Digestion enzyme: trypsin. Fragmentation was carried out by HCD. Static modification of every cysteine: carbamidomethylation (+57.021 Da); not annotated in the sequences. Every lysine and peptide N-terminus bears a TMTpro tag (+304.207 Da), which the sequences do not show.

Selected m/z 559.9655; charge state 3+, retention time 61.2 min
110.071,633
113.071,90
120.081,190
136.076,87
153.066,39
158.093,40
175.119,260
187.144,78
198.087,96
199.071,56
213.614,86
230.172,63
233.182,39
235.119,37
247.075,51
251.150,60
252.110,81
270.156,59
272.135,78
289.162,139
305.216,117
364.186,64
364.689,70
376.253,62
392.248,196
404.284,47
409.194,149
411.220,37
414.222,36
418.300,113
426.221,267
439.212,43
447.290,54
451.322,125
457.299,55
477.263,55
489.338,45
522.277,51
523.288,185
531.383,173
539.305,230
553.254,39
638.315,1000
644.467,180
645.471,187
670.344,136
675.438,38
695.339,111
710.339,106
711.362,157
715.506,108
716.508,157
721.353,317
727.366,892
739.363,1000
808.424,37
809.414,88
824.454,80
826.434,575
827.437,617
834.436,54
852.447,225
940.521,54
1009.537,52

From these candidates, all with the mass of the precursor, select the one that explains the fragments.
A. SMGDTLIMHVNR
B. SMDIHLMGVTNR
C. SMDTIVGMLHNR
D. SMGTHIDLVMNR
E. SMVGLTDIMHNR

Answer: C
b and y ions matched to peaks: 5 for A, 5 for B, 15 for C, 4 for D and 7 for E.

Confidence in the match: 99%
Peaks accounted for: 739.363 b4, 638.315 b3, 727.366 y6, 110.071 imm H, 826.434 y7, 721.353 b4-H2O, 426.221 y3, 175.119 y1, 539.305 y4, 852.447 b5, 392.248 b1, 523.288 b2, 711.362 a4, 409.194 y3-NH3, 289.162 y2, 670.344 y5, 305.216 whole tag, 710.339 y6-NH3, 809.414 y7-NH3, 213.614 y3++, 252.110 int(HN), 824.454 a5, 272.135 y2-NH3, 364.186 y6++, 251.150 int(LH), 270.156 y4++, 834.436 b5-H2O, 247.075 int(MD), 522.277 y4-NH3, 439.212 int(GMLH), 158.093 y1-NH3